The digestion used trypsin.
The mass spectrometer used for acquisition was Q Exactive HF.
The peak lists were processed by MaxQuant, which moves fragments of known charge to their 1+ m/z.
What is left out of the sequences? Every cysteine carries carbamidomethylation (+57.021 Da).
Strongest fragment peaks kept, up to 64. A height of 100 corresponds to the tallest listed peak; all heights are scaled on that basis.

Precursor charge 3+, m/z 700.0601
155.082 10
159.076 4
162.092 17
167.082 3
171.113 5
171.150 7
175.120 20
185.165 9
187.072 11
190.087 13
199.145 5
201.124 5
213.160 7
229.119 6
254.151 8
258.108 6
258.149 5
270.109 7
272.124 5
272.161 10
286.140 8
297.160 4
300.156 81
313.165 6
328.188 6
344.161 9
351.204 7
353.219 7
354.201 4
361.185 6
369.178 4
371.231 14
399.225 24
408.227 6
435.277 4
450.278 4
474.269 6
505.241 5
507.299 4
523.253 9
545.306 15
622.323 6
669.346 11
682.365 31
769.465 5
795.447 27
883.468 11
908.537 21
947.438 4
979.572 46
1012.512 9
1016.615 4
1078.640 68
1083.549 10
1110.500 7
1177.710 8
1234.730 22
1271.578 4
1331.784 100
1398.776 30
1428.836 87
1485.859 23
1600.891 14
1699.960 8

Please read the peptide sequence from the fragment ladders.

The precursor ion (m/z 700.0601, charge 3+) has a neutral mass of 2097.158 Da.

From the C-terminus, the y series, with water plus one proton (19.018) as its origin:
y1 175.120: +156.102 = R
y? 361.185: +186.065 = a gap (could be W, or A + D, or E + G, in either order)
y? 474.269: +113.084 = L/I
y? 545.306: +71.037 = A
y? 682.365: +137.059 = H
y? 795.447: +113.082 = L/I
y? 908.537: +113.090 = L/I
y? 979.572: +71.035 = A
y? 1078.640: +99.068 = V
y? 1177.710: +99.070 = V
y? 1234.730: +57.020 = G
y? 1331.784: +97.054 = P
y? 1428.836: +97.052 = P
y? 1485.859: +57.023 = G
y? 1600.891: +115.032 = D
y? 1699.960: +99.069 = V
Interval from the last y ion to the full peptide (MH+): 398.21 = an unresolved gap

From the N-terminus, the b series, with one proton (1.007) as its origin:
b? 187.072: +186.065 = a gap (could be W, or A + D, or E + G, in either order)
b? 300.156: +113.084 = L/I
b? 399.225: +99.069 = V

The steps fix (186.065 Da)LVVDGPPGVVALLHAL(186.065 Da)R, where a mass stands for residues that they leave open. Leu and Ile weigh the same, so both are written L.

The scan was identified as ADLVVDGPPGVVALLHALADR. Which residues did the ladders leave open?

The gap of 186.065 is AD, calculated 186.064.
The gap of 186.065 is AD, calculated 186.064.
Its calculated mass is 2097.158 Da, and the precursor gives 2097.158.

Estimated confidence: very high
Peak identities: 1331.784 y13; 1428.836 y14; 300.156 b3; 1078.640 y10; 979.572 y9; 682.365 y6; 795.447 y7; 399.225 b4; 1485.859 y15; 1234.730 y12; 908.537 y8; 175.120 y1; 545.306 y5; 371.231 a4; 1600.891 y16; 187.072 b2; 155.082 int(GP); 272.161 a3; 344.161 y3-17; 185.165 int(LV-28); 1177.710 y11; 1699.960 y17; 254.151 int(PGV); 353.219 int(PGVV); 171.150 int(VV-28); 270.109 int(DGP); 213.160 int(LV); 351.204 int(PPGV); 474.269 y4; 328.188 int(DLV); 361.185 y3; 229.119 int(DL); 201.124 int(DL-28); 171.113 int(VA); 199.145 int(VV); 272.124 int(VDG); 159.076 a2; 369.178 int(VDGP)